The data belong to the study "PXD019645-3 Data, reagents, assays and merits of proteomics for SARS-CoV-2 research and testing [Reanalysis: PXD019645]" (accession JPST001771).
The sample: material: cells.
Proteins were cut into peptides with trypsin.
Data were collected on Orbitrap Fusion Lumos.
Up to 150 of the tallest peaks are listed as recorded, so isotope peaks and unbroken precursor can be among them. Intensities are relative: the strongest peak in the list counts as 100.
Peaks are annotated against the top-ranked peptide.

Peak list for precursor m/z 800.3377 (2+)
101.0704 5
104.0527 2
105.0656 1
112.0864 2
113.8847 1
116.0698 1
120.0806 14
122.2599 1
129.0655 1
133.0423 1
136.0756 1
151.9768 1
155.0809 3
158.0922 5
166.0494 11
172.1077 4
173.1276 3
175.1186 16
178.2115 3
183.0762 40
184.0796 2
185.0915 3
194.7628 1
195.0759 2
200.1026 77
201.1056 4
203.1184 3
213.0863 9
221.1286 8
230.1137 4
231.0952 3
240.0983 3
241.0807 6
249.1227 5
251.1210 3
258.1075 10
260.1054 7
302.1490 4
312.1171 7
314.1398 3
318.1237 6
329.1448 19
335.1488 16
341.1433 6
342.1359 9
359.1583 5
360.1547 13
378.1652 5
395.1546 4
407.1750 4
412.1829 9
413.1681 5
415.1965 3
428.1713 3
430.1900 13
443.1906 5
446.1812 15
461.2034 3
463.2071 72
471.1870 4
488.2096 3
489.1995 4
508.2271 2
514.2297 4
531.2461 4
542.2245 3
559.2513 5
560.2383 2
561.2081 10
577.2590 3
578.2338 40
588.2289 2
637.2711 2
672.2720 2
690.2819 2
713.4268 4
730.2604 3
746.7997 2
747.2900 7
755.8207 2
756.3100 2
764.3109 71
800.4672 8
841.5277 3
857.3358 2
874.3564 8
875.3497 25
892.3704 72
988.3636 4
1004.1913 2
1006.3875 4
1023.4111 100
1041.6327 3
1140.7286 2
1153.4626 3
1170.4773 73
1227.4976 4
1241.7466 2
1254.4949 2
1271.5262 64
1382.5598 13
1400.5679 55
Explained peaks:
mz,ion
175.1186,y1
335.1488,y2
463.2071,y3
578.2338,y4
764.3109,y5
892.3704,y6
1023.4111,y7
1170.4773,y8
1271.5262,y9
1400.5679,y10
200.1026,b2
329.1448,b3
430.1900,b4
577.2590,b5
158.0922,y1-NH3
318.1237,y2-NH3
446.1812,y3-NH3
561.2081,y4-NH3
747.2900,y5-NH3
874.3564,y6-H2O
875.3497,y6-NH3
1006.3875,y7-NH3
1153.4626,y8-NH3
1254.4949,y9-NH3
1382.5598,y10-H2O
756.3100,y11-NH3^2
183.0762,b2-NH3
312.1171,b3-NH3
412.1829,b4-H2O
413.1681,b4-NH3
559.2513,b5-H2O
560.2383,b5-NH3
172.1077,a2
213.0863,int. ET-H2O
221.1286,int. TF-CO
230.1137,int. QE-CO
231.0952,int. ET
240.0983,int. QE-H2O
249.1227,int. TF
258.1075,int. QE
260.1054,int. MQ
341.1433,int. QET-H2O
359.1583,int. QET
360.1547,int. ETF-H2O
378.1652,int. ETF
407.1750,int. FMQ
101.0704,immonium Q
104.0527,immonium M
112.0864,immonium R-NH3
120.0806,immonium F
133.0423,immonium C(cam)
184.0796,b2-NH3 13C
201.1056,b2 13C
Proposed peptide: AQETFMQWDQC(+57.02)R
Confidence in the match: high, 99%
Could also be: none found
Modifications: carbamidomethylation on C11
Theoretical neutral mass: 1598.6606 Da
Matched intensity: 86%
Measured neutral mass: 1598.661 Da
Order not fixed by the main ion series: A1-Q2